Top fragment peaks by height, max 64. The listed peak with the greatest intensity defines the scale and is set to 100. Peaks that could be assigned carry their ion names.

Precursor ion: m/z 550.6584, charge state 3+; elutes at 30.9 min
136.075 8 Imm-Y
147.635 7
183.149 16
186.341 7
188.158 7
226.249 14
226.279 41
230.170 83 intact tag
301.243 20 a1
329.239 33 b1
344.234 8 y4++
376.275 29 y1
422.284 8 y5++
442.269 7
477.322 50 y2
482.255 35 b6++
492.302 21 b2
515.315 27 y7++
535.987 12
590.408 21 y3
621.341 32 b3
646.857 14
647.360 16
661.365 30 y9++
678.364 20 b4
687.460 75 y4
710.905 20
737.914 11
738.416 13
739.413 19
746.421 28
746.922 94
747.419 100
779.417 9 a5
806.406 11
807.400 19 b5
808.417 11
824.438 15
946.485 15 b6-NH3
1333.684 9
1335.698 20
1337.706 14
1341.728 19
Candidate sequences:
#1 (tmt)-VYEGERPLTK(tmt)	99%
PTMs: a TMT 6/10/11-plex tag on the N-terminus and a TMT 6/10/11-plex tag on K10
Chemical formula: C69[13C]8H126N16[15N]2O21
Calculated mass: 1648.9554 Da
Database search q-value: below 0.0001
From protein: Endoplasmic reticulum chaperone BiP (HSPA5, P11021)
Protein positions: 465-474
Taxon: Homo sapiens
Order taken from the database: none

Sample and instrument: Sample source (organism): Homo sapiens. Sample details: strain: SaOS-2; material: osteosarcoma cells; tmt mix: MST4 overexpression and empty vector control, three replicates each. Digestion protease: trypsin. Spectra were acquired by HCD fragmentation; the instrument was Orbitrap Fusion.